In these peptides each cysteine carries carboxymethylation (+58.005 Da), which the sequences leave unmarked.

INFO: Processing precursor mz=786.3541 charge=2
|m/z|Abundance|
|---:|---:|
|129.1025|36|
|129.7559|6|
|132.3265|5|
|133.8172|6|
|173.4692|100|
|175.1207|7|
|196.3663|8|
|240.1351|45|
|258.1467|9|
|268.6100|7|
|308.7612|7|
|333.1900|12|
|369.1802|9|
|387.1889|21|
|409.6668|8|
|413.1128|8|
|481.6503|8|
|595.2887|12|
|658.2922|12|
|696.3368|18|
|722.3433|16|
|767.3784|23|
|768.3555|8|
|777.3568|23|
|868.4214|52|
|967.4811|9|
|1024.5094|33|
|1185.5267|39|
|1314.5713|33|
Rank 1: EKECGVTATFDASR
Certainty: confident
Modified residues: only the fixed ones
Elemental formula: C64H102N18O26S
Error: +0.2 ppm
Explained intensity: 60%
Protein match: Protein numb homolog (NUMB, P49757)
Organism: Homo sapiens
Fragment ions:
y(1)	175.1207
b(2)-H2O	240.1351
b(2)	258.1467
y(3)	333.1900
b(3)-H2O	369.1802
b(3)	387.1889
y(5)	595.2887
y(6)	696.3368
y(7)	767.3784
p-H2O^2	777.3568
y(8)	868.4214
y(9)	967.4811
y(10)	1024.5094
y(11)	1185.5267
y(12)	1314.5713

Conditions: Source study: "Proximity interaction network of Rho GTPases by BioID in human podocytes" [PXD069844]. Sample source (organism): Homo sapiens. Experimental condition: material: immortalized podocytes, streptavidin pulldown; treatment: BioID bait Rac1; genotype: wild type. The proteins had been digested by trypsin. Tandem mass spectra were obtained on Orbitrap Fusion.